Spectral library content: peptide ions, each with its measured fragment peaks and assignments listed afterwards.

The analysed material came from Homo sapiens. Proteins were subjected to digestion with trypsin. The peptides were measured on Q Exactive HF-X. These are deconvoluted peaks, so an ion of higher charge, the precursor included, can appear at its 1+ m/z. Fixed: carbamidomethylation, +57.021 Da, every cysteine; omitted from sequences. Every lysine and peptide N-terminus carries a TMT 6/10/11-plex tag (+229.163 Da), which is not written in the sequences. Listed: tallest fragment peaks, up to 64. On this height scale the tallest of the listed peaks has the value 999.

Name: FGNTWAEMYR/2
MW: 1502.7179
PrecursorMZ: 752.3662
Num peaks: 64
101.071 122
102.055 105 immonium E
104.053 97 immonium M
110.071 302
112.087 47 immonium R-NH3
120.081 250 immonium F
133.043 67
136.076 307 immonium Y
155.082 109
158.092 100 y1-NH3
159.092 151 immonium W
167.081 62
175.119 460 y1
175.156 62
183.113 58
185.071 47
185.092 52
186.087 98
188.160 81
201.123 47
214.118 60
215.103 91
216.050 56
229.118 62
230.170 999 tag ion
235.083 115
248.181 101
252.109 206
265.154 55
285.155 51
315.119 107
317.187 46
321.155 117 y2-NH3
343.205 66
349.244 88 a1
376.276 328
377.239 65 b1
383.193 60
389.251 122
399.189 52
430.146 187
447.313 134
469.223 116 y3
501.183 95
548.305 69 b3
570.309 64
649.351 115 b4
674.384 69
688.457 49
720.340 68
771.436 344
835.429 81 b5
867.407 52
907.471 51
954.440 71
1035.509 165 b7
1127.492 83 y9
1256.578 59
1275.563 64
1330.581 83
1348.603 632
1504.729 640
1504.909 76
1684.774 135
Confidence in the match: 0.99

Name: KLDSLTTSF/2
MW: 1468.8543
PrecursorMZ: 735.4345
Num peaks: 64
110.071 368
120.081 168 immonium F
136.076 315
159.092 53
161.092 52
166.086 136 y1
169.134 52
173.150 55
175.119 106
175.156 58
183.149 112
189.087 91
211.144 65
230.170 763 tag ion
235.119 63
248.181 137
253.118 176 y2
343.254 111
376.276 292
402.219 62
416.271 61
478.322 66
489.360 128
506.318 166
559.382 64
579.336 50
587.427 56 b1
605.388 64
659.416 100
676.389 120
716.456 77
800.509 81
815.539 999 b3
874.577 114 a4
883.551 84
902.571 495 b4
930.602 52
987.661 485 a5
1015.655 424 b5
1072.669 108
1088.708 186 a6
1098.692 338 b6-H2O
1116.704 336 b6
1117.657 128
1155.708 66
1158.715 87
1173.721 105
1181.729 97
1189.757 81 a7
1199.741 175 b7-H2O
1217.750 95 b7
1254.720 73
1286.775 68 b8-H2O
1293.813 192
1296.823 95
1311.824 164
1313.730 69
1314.833 99
1383.896 101
1414.755 55
1417.792 62
1451.943 979
1469.952 532
1474.815 78
Confidence in the match: 0.99

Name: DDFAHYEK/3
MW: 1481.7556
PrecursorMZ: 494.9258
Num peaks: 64
102.055 30 immonium E
110.071 481 immonium H
112.087 19
120.081 62 immonium F
136.076 77 immonium Y
157.133 20
158.092 22
173.149 33
175.119 133
176.160 20
188.160 16
213.662 29
230.170 377 tag ion
248.180 23
273.134 18
280.220 20
331.218 23
343.254 19
345.197 18 b1
359.212 66
367.229 23
369.224 29
376.275 182 y1
394.201 16
403.224 22 y4^2+
447.312 16
460.224 140 b2
472.296 36
487.272 43
487.308 27 y2-H2O
489.359 20
505.318 120 y2
579.298 27 a3
601.340 34
607.292 142 b3
632.362 21
650.334 54 a4
655.381 43
668.381 122 y3
678.329 182 b4
694.435 35
760.457 17
789.487 69
815.388 38 b5
831.493 122
833.495 59
834.502 140
875.573 25
945.691 32
959.592 82
971.667 18
1030.666 52
1058.660 81
1113.703 19
1166.664 40
1172.679 33
1195.721 26
1262.780 59
1323.791 96
1327.800 260
1418.900 65
1465.894 19
1482.924 999
1755.145 30
Confidence in the match: 0.99

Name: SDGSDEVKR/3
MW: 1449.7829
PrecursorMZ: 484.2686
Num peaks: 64
102.055 62 immonium E
110.071 194
112.087 58 immonium R-NH3
115.087 29
116.071 33
136.076 56
158.093 78 y1-NH3
159.113 25
169.097 22
171.077 27
173.150 25
175.119 383 y1
183.113 31
186.153 31
195.077 27
213.087 24
213.466 180
215.139 40
217.082 23
230.170 405 tag ion
248.181 86
316.226 91 y3^2+
317.203 30 b1
326.690 41
330.271 26
341.694 34
367.229 58
375.293 24
376.276 243
399.246 61
431.246 24
432.229 95 b2
433.733 46
438.266 85 y5^2+
447.314 29
452.290 43
456.276 28
457.252 134
487.307 70
504.335 197
515.350 89 y2-NH3
537.335 45
576.283 39 b4
587.372 34
588.375 46
605.374 33
639.335 42
691.310 215 b5
725.354 28
760.488 313 y4
812.459 32
820.353 72 b6
848.448 25
903.528 143
950.550 30
967.573 173
1019.569 214 y7
1138.546 30
1140.561 67
1221.630 68
1278.650 75
1294.669 606
1323.667 24
1450.790 999 precursor
Confidence in the match: 0.99